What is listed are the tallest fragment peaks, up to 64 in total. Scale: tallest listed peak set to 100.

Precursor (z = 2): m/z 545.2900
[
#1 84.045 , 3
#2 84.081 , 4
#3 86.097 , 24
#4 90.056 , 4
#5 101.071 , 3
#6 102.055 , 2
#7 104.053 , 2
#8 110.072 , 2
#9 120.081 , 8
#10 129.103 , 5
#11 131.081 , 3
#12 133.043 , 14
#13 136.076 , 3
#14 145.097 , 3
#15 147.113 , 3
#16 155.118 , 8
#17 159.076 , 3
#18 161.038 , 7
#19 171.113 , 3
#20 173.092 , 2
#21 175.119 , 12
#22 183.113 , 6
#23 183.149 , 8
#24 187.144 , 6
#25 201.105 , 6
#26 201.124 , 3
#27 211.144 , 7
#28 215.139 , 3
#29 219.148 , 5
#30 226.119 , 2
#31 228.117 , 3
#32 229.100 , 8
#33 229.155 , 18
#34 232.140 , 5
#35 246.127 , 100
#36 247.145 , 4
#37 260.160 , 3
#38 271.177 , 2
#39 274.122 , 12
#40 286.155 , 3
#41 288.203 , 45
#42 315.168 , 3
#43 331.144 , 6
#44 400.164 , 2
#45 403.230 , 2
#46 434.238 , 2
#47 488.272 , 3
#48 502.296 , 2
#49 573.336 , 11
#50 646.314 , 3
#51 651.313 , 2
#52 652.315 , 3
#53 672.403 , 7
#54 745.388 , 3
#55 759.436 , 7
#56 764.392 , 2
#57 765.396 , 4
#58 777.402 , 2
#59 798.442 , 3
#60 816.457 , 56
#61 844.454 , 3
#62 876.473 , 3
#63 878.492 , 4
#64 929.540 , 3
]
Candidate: C(cam)IGSVAVDLR (99%)
PTMs: carbamidomethylation on C1 | Molecular formula: C45H80N14O15S | Precursor error: +0.6 ppm | Matched intensity: 63% | Bond coverage: 9 of 9 | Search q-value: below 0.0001 | Species: Myxococcus xanthus | Residues the ladder does not order: none
Matched peaks:
imm. L/I 86.10
a1 133.04
internal IG 171.11
y1 175.12
a2 246.13
y2-NH3 271.18
b2 274.12
y2 288.20
internal GSVA 315.17
b3 331.14
b4-H2O 400.16
y3 403.23
y4 502.30
y5 573.34
y6 672.40
y7 759.44
y8-H2O 798.44
y8 816.46
y9 929.54

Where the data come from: In terms of species, the sample is from Myxococcus xanthus DK 1622. The enzyme used for digestion was trypsin. The instrument used was Q Exactive.